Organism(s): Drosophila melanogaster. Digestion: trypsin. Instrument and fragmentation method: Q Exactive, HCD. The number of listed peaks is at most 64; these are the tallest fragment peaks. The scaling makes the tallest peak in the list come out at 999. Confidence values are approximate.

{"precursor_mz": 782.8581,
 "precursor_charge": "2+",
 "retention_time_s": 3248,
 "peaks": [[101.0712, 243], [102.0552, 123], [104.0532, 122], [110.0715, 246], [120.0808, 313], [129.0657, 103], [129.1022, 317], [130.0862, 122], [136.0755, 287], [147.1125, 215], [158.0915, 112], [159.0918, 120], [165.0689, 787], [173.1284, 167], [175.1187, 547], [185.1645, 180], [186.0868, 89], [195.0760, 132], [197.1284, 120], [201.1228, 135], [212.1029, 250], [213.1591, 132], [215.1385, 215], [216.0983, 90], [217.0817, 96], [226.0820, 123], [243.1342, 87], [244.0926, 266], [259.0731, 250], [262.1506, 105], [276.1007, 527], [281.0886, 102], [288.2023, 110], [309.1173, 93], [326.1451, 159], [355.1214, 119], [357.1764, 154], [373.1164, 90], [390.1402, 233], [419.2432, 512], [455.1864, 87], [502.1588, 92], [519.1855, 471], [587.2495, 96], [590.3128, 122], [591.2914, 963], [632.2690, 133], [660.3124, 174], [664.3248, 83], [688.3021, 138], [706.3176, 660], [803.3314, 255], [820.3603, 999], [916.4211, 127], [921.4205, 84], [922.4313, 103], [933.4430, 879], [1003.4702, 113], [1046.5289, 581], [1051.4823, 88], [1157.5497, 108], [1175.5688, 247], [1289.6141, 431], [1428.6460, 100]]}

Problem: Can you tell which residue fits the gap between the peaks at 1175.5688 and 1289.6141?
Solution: With a residue mass of 114.0429, asparagine (N) matches the gap of 114.0453.

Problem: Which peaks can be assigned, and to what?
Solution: 175.1187 (y1+ +R); 288.2023 (y2+ +L); 419.2432 (y3+ +M); 591.2914 (y5+ +GD); 706.3176 (y6+ +N[+0.9840]); 820.3603 (y7+ +N); 933.4430 (y8+ +L); 1046.5289 (y9+ +L); 1175.5688 (y10+ +E); 1289.6141 (y11+ +N); 276.1007 (b2+ +M[+15.9949]Q); 390.1402 (b3+ +N); 519.1855 (b4+ +E); 632.2690 (b5+ +L); 158.0915 (y1-NH3+); 688.3021 (y6-H2O+); 803.3314 (y7-NH3+); 916.4211 (y8-NH3+); 1157.5497 (y10-H2O+); 212.1029 (b2-CH4SO+); 259.0731 (b2-NH3+); 326.1451 (b3-CH4SO+); 373.1164 (b3-NH3+); 455.1864 (b4-CH4SO+); 502.1588 (b4-NH3+); 215.1385 (internal EL-CO); 216.0983 (internal NE-CO); 226.0820 (internal NE-H2O); 243.1342 (internal EL); 244.0926 (internal NE); 357.1764 (internal NEL); 101.0712 (imm(Q)); 102.0552 (imm(E)); 104.0532 (imm(M))

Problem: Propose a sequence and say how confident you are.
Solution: {"M[+15.9949]QNELLNN[+0.9840]GDMLR": "99%"}

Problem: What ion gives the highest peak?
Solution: The identity of the m/z 820.3603 peak is y7+: the last 7 residues (NNGDMLR), charge 1+.

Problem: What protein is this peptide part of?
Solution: Ubiquilin-like protein (Ubqn, Q9VWD9), residues 128 to 140.

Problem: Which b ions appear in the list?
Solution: b2, b3, b4 and b5.

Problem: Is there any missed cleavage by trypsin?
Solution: None.